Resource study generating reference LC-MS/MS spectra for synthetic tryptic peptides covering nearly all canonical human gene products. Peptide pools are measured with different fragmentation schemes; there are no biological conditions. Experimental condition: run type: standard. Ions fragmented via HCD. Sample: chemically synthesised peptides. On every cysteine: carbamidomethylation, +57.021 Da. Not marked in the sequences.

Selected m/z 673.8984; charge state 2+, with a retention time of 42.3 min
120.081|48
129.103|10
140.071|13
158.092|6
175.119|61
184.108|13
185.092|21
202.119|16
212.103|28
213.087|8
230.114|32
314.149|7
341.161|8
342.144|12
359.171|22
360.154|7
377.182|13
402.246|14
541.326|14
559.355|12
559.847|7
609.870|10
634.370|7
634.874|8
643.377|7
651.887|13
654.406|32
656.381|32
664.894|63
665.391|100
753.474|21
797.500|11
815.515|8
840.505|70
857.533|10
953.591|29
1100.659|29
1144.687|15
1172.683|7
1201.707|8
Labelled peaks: 665.391: precursor-NH3++, 840.505: y7-NH3, 664.894: precursor-H2O++, 175.119: y1, 120.081: Imm-F, 230.114: b2, 654.406: y5-NH3, 953.591: y8-NH3, 1100.659: y9-NH3, 212.103: b2-H2O, 359.171: b3-H2O, 753.474: y6-NH3, 202.119: a2, 1144.687: a10, 402.246: y3, 541.326: y4-NH3, 377.182: b3, 857.533: y7, 609.870: y10++, 1201.707: y10-NH3, 213.087: b2-NH3, 360.154: b3-NH3, 1172.683: b10, 158.092: y1-NH3
First choice: QTFLSVLRQVR
Est. probability: 99%
PTMs: none | Molecular formula: C60H103N19O16 | Calculated mass: 1345.7830 Da | Precursor error: -0.6 ppm | Share of listed intensity explained: 78% | Neutral mass: 1345.782 Da | Residues the ladder does not order: S5-R8, Q9-V10